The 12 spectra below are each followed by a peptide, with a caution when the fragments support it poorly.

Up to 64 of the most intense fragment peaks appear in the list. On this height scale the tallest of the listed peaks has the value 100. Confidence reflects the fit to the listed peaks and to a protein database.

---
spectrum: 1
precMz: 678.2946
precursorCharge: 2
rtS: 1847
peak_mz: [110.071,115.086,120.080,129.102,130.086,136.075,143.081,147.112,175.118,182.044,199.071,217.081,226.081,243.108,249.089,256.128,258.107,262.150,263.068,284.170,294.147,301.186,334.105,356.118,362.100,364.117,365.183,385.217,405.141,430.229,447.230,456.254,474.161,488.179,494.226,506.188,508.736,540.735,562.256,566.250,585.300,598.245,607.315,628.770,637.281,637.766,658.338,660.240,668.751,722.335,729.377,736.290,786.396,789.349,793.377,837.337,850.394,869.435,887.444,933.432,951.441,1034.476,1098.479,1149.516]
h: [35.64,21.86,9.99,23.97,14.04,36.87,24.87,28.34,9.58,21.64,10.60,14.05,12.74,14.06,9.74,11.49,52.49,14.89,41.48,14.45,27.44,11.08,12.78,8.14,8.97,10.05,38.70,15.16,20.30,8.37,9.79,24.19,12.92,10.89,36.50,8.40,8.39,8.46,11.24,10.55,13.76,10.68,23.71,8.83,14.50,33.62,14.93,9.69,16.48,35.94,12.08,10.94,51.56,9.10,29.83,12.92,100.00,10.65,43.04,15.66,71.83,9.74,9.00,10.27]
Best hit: AADM(ox)TGADIEAM(ox)K
Confidence: 99%
Formula: C53H90N14O23S2
Protein: Large ribosomal subunit protein uL11 (rplK, Q9KV34)
Protein's organism: Vibrio cholerae
Observed mass: 1354.575 Da
Explained peaks: 115.09 -> a2, 129.10 -> y1-H2O, 130.09 -> y1-NH3, 143.08 -> b2, 147.11 -> y1, 249.09 -> internal M(ox)T, 258.11 -> b3, 263.07 -> internal DM(ox), 294.15 -> y2, 301.19 -> y3-CH4SO, 334.11 -> internal ADM(ox), 364.12 -> internal DM(ox)T, 365.18 -> y3, 405.14 -> b4, 430.23 -> y4-CH4SO, 488.18 -> b5-H2O, 494.23 -> y4, 506.19 -> b5, 540.74 -> y10-H2O++, 598.25 -> y11-H2O++, 607.32 -> y5, 658.34 -> y6-CH4SO, 722.34 -> y6, 729.38 -> y7-CH4SO, 786.40 -> y8-CH4SO, 793.38 -> y7, 850.39 -> y8, 887.44 -> y9-CH4SO, 933.43 -> y9-H2O, 951.44 -> y9, 1034.48 -> y10-CH4SO, 1098.48 -> y10

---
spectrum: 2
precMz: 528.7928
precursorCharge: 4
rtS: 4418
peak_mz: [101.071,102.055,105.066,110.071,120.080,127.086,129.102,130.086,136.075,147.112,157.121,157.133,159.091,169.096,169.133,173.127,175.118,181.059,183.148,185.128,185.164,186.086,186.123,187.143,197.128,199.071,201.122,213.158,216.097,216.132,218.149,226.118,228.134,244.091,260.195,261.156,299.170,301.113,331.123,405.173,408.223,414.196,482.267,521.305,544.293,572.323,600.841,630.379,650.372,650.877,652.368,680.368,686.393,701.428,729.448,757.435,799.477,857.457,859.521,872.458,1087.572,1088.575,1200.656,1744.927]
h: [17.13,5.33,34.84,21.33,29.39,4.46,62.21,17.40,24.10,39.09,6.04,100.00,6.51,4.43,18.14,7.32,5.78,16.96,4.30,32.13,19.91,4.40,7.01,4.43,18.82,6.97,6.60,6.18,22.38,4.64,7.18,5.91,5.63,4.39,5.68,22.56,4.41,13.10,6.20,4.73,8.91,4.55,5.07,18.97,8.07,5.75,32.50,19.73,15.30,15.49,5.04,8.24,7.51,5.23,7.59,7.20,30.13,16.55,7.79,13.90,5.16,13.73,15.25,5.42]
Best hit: ALSQDGQLVLSKDHVLFNK
Confidence: 99%
Formula: C94H154N26O29
Protein: Tol-Pal system protein TolB (tolB, Q9KR11)
Protein's organism: Vibrio cholerae
Observed mass: 2111.142 Da
Explained peaks: 101.07 -> Imm-Q, 110.07 -> Imm-H, 120.08 -> Imm-F, 129.10 -> y1-H2O, 130.09 -> y1-NH3, 147.11 -> y1, 157.13 -> a2, 173.13 -> internal LS-CO, 185.13 -> b2, 185.16 -> internal LV-CO, 186.09 -> internal GQ, 201.12 -> internal LS, 213.16 -> internal LV, 216.10 -> internal SQ, 216.13 -> internal SK, 244.09 -> internal QD, 261.16 -> y2, 299.17 -> internal GQL, 301.11 -> internal QDG, 331.12 -> internal SQD, 408.22 -> y3, 414.20 -> internal DGQL, 521.31 -> y4, 544.29 -> y9++, 600.84 -> y10++, 650.37 -> y11++, 650.88 -> y11++ iso1, 757.44 -> y6, 872.46 -> y7, 1087.57 -> y9, 1200.66 -> y10

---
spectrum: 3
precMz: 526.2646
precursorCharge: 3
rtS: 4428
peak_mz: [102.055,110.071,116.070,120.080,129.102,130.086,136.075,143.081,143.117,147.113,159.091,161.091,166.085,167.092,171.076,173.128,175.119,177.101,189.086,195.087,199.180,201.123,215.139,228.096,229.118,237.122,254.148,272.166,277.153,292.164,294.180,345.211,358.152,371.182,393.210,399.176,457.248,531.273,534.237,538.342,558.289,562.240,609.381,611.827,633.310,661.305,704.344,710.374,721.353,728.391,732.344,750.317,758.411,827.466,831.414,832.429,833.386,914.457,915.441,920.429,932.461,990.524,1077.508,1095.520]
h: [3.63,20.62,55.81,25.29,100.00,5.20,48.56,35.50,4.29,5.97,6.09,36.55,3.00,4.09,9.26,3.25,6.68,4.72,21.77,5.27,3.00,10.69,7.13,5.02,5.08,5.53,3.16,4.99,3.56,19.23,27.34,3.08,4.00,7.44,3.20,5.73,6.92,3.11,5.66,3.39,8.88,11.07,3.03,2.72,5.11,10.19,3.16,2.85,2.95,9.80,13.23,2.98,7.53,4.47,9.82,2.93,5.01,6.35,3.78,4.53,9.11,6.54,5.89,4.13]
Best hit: STGFGHYVAVTYKF
Confidence: 65%
Not ruled out: TSGFGHYVAVTYKF (25%)
Observed mass: 1575.772 Da
Explained peaks (best match): 110.07 -> Imm-H, 120.08 -> Imm-F, 136.08 -> Imm-Y, 161.09 -> a2, 166.09 -> y1, 171.08 -> b2-H2O, 189.09 -> b2, 228.10 -> b3-H2O, 277.15 -> y2-NH3, 294.18 -> y2, 358.15 -> internal GHY, 393.21 -> internal TYK, 399.18 -> internal GFGH, 457.25 -> y3, 558.29 -> y4, 728.39 -> y6, 750.32 -> b7, 827.47 -> y7, 920.43 -> b9, 990.52 -> y8

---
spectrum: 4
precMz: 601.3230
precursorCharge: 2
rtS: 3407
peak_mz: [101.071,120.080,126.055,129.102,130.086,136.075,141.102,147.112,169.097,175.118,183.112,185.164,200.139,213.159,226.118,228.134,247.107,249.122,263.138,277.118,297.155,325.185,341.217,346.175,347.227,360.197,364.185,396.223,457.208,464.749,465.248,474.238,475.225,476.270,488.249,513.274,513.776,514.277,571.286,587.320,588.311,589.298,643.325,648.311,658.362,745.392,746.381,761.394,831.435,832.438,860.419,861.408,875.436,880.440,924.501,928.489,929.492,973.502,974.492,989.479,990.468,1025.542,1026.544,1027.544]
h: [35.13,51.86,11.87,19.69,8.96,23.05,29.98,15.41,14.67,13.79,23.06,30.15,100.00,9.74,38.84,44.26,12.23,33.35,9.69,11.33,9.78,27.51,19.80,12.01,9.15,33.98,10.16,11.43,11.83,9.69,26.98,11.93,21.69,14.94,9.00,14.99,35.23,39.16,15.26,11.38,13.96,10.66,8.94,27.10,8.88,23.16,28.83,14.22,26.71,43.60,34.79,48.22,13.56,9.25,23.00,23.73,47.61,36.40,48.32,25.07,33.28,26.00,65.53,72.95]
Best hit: VINNLGDMGIR
Confidence: 90%
Formula: C50H88N16O16S
Protein: Membrane protein insertase YidC (yidC, Q9KVY4)
Protein's organism: Vibrio cholerae
Observed mass: 1200.631 Da
Explained peaks: 175.12 -> y1, 185.16 -> a2, 213.16 -> b2, 648.31 -> y6, 761.39 -> y7, 875.44 -> y8, 989.48 -> y9
Probably co-isolated: NLLDSALNGQR (2+), giving 228.13 -> b2, 341.22 -> b3, 360.20 -> y3, 474.24 -> y4, 587.32 -> y5, 658.36 -> y6, 745.39 -> y7, 860.42 -> y8, 973.50 -> y9

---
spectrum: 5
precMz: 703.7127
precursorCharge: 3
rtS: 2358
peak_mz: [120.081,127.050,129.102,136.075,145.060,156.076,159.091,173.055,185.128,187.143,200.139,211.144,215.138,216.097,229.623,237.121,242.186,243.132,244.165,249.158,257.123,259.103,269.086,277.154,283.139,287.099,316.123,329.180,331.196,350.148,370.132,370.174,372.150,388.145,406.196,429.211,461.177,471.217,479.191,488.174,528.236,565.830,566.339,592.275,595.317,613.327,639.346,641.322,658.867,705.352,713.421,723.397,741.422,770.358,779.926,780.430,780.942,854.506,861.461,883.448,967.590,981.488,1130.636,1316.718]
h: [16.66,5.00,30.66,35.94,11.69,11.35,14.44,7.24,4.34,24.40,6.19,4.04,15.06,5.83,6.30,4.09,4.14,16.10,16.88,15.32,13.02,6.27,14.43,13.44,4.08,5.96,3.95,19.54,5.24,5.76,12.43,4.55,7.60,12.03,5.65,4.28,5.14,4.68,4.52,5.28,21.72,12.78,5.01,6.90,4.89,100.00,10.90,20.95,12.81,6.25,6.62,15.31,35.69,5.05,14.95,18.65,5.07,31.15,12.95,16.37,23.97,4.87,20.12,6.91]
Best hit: TINITAVGGNATLLELGVDTH
Confidence: 99%
Formula: C91H153N25O32
Protein: Delta 1-pyrroline-5-carboxylate dehydrogenase domain protein (VC_A1072, Q9KKN0)
Protein's organism: Vibrio cholerae
Observed mass: 2108.116 Da
Explained peaks: 156.08 -> y1, 187.14 -> a2, 215.14 -> b2, 257.12 -> y2, 329.18 -> b3, 372.15 -> y3, 471.22 -> y4, 528.24 -> y5, 641.32 -> y6, 713.42 -> b7, 770.36 -> y7, 883.45 -> y8

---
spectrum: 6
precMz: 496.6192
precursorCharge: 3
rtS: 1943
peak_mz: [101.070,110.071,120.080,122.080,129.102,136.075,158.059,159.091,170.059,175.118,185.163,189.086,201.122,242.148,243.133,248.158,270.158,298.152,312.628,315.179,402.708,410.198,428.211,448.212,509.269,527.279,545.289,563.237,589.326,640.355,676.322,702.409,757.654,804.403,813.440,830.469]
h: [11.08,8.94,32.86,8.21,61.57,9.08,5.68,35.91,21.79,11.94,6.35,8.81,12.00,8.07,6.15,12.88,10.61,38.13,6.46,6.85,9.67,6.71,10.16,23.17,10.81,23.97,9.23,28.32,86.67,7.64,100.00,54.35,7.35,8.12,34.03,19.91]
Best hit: TSVGTVIQIGGNITK
Confidence: 90%
Formula: C64H114N18O22
Protein: Cell division protein FtsZ (ftsZ, Q9KPH1)
Protein's organism: Vibrio cholerae
Observed mass: 1486.836 Da
Explained peaks: 101.07 -> Imm-Q, 129.10 -> y1-H2O, 189.09 -> b2, 248.16 -> y2, 428.21 -> b5-H2O, 527.28 -> b6-H2O, 545.29 -> b6, 589.33 -> y6, 702.41 -> y7, 813.44 -> y8-NH3, 830.47 -> y8

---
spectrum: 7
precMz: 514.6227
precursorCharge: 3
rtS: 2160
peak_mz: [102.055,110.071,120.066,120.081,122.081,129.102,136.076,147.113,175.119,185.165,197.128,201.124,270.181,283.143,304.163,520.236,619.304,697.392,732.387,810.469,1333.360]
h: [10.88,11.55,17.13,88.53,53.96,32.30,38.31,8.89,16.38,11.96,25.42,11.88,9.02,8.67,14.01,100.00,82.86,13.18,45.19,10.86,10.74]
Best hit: IAQLEAALLVSEER
Confidence: 90%
Formula: C67H116N18O23
Protein: Protein GrpE (grpE, O30862)
Protein's organism: Vibrio cholerae
Observed mass: 1540.846 Da
Explained peaks: 102.06 -> Imm-E, 175.12 -> y1, 304.16 -> y2, 520.24 -> y4, 619.30 -> y5, 697.39 -> b7, 732.39 -> y6, 810.47 -> b8

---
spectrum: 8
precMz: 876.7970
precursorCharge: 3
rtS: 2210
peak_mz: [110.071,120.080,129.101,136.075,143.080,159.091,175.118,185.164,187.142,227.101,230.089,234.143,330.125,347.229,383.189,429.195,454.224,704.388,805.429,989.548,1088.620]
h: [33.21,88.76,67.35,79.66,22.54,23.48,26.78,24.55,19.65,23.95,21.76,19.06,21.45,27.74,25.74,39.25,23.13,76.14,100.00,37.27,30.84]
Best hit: EEAVINDLTEQQGIVLATGGGSVISK
Confidence: 90%
Formula: C112H190N30O42
Protein: Shikimate kinase (aroK, Q9KNV1)
Protein's organism: Vibrio cholerae
Observed mass: 2627.369 Da
Explained peaks: 129.10 -> y1-H2O, 234.14 -> y2, 330.13 -> b3, 347.23 -> y3, 429.20 -> b4, 704.39 -> y8, 805.43 -> y9, 989.55 -> y11, 1088.62 -> y12

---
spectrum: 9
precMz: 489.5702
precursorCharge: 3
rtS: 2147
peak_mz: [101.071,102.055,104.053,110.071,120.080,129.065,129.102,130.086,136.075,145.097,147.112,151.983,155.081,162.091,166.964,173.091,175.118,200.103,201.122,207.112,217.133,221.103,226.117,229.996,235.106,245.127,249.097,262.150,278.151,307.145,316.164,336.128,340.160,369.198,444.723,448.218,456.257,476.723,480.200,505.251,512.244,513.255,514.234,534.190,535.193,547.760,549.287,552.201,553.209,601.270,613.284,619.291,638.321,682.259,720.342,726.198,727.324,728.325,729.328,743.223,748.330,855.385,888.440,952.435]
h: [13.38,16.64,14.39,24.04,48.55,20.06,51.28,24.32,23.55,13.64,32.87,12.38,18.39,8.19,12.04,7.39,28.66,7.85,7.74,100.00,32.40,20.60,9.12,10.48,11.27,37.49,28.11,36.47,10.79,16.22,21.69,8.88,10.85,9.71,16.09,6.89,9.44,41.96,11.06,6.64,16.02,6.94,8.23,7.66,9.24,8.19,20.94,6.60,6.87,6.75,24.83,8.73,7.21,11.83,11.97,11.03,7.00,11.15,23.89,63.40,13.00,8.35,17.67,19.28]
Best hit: AGAPFAPGANPM(ox)HGR
Confidence: 99%
Formula: C63H95N21O18S
Protein: Formate acetyltransferase (VC_1866, Q9KQY1)
Protein's organism: Vibrio cholerae
Observed mass: 1465.689 Da
Explained peaks: 101.07 -> a2, 104.05 -> Imm-M, 110.07 -> Imm-H, 120.08 -> Imm-F, 129.07 -> b2, 175.12 -> y1, 200.10 -> b3, 226.12 -> internal GAP, 307.15 -> y5++, 316.16 -> internal APF, 340.16 -> internal PGAN, 369.20 -> y3, 444.72 -> y9-CH4SO++, 476.72 -> y9++, 512.24 -> y10++, 549.29 -> y5-CH4SO, 613.28 -> y5, 727.32 -> y6, 855.39 -> y8, 888.44 -> y9-CH4SO, 952.44 -> y9

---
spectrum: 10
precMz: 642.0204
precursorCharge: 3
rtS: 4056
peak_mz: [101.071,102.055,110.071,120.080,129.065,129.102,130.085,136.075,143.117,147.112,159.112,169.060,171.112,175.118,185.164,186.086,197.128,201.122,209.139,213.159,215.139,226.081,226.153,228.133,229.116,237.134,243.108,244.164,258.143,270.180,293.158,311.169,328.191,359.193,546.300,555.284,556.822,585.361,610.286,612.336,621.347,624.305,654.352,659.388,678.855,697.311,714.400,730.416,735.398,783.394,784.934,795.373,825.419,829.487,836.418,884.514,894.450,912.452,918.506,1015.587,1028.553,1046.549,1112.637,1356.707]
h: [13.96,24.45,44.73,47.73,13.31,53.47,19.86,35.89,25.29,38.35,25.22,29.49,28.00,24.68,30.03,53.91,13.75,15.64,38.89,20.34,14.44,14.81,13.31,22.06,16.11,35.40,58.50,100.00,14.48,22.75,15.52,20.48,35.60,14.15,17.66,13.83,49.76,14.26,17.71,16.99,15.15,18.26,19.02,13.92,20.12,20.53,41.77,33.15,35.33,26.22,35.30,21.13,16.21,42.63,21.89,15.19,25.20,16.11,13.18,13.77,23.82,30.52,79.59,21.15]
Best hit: GQGIVLDEPSVVAIRQDK
Confidence: 99%
Formula: C83H142N24O28
Protein: Cell shape-determining protein MreB (mreB, H9L4S9)
Protein's organism: Vibrio cholerae
Observed mass: 1923.039 Da
Explained peaks: 101.07 -> Imm-Q, 102.06 -> Imm-E, 129.10 -> y1-H2O, 130.09 -> y1-NH3, 147.11 -> y1, 169.06 -> b2-NH3, 186.09 -> b2, 226.08 -> b3-NH3, 243.11 -> b3, 270.18 -> internal GIV, 546.30 -> y4, 556.82 -> y10++, 612.34 -> y11-H2O++, 621.35 -> y11++, 659.39 -> y5, 678.86 -> y12++, 730.42 -> y6, 735.40 -> y13++, 784.93 -> y14++, 829.49 -> y7, 1015.59 -> y9, 1112.64 -> y10, 1356.71 -> y12

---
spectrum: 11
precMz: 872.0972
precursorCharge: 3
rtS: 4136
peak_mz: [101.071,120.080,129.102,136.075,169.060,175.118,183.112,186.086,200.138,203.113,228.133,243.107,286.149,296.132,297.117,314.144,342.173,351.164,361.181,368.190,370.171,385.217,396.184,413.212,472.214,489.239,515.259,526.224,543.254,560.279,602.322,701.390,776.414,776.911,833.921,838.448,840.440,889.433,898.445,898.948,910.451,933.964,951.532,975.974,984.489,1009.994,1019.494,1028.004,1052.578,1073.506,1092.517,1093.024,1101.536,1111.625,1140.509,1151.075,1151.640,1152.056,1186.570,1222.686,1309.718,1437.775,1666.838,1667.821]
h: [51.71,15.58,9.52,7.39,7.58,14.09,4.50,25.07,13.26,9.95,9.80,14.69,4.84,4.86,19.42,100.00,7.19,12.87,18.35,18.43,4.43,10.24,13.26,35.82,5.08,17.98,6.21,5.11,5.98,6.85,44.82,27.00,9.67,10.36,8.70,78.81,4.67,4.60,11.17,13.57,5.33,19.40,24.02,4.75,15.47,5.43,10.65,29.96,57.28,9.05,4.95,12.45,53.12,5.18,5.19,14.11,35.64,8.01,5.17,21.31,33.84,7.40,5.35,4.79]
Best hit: ANQVFSTAEDNQSAVTIHVLQGER
Confidence: 99%
Formula: C110H176N34O40
Protein: Chaperone protein DnaK (dnaK, O34241)
Protein's organism: Vibrio cholerae
Observed mass: 2613.270 Da
Explained peaks: 101.07 -> Imm-Q, 120.08 -> Imm-F, 169.06 -> b2-NH3, 175.12 -> y1, 186.09 -> b2, 200.14 -> internal QV-CO, 228.13 -> internal QV, 243.11 -> internal NQ, 286.15 -> a3, 296.13 -> b3-H2O, 297.12 -> b3-NH3, 314.14 -> b3, 342.17 -> internal NQV, 361.18 -> y3, 385.22 -> a4, 396.18 -> b4-NH3, 413.21 -> b4, 472.21 -> y4-NH3, 489.24 -> y4, 543.25 -> b5-NH3, 560.28 -> b5, 602.32 -> y5, 701.39 -> y6, 776.41 -> y14++, 776.91 -> y14++ iso1, 833.92 -> y15++, 838.45 -> y7, 889.43 -> y16-H2O++, 898.45 -> y16++, 898.95 -> y16++ iso1, 933.96 -> y17++, 951.53 -> y8, 975.97 -> y18-NH3++, 984.49 -> y18++, 1019.49 -> y19-NH3++, 1028.00 -> y19++, 1052.58 -> y9, 1093.02 -> y20-NH3++, 1101.54 -> y20++, 1151.08 -> y21++, 1151.64 -> y10, 1222.69 -> y11, 1309.72 -> y12, 1437.78 -> y13, 1666.84 -> y15

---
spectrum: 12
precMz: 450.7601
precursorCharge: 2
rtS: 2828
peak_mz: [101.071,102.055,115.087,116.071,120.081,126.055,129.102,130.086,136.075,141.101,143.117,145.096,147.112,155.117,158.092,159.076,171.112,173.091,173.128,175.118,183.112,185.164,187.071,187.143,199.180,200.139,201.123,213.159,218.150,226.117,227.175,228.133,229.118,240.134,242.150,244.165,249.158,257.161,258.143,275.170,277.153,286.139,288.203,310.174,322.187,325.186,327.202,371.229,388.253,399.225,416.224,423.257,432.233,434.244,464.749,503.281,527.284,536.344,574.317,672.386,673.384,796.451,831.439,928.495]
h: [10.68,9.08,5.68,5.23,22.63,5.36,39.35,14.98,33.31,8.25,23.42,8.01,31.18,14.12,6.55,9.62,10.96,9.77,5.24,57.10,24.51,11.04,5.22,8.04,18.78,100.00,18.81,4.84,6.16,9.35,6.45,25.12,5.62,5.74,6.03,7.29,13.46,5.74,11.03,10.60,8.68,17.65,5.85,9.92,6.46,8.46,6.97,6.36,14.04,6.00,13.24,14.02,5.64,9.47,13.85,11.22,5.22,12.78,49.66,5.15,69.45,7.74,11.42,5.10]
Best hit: NLVADLQK
Confidence: 99%
Formula: C39H69N11O13
Protein: DedD protein (VC_1002, Q9KTA1)
Protein's organism: Vibrio cholerae
Observed mass: 899.506 Da
Explained peaks: 101.07 -> Imm-Q, 129.10 -> y1-H2O, 130.09 -> y1-NH3, 147.11 -> y1, 200.14 -> a2, 228.13 -> b2, 257.16 -> y2-H2O, 258.14 -> y2-NH3, 275.17 -> y2, 286.14 -> internal VAD, 310.17 -> b3-NH3, 327.20 -> b3, 371.23 -> y3-NH3, 388.25 -> y3, 399.23 -> internal LVAD, 503.28 -> y4, 574.32 -> y5, 673.38 -> y6

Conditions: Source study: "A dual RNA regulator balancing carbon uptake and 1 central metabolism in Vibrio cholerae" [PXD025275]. Material from Vibrio cholerae O1 biovar El Tor str. N16961 was analysed. Recorded for this sample: material: cell lysate immunoprecipitate; genotype: wild type with SPA-tagged vcdP over-expression plasmid; treatment: anti-FLAG pull-down; medium: LB; time: mid-log phase. Protein cleavage by trypsin. Acquisition: HCD on Q Exactive Plus.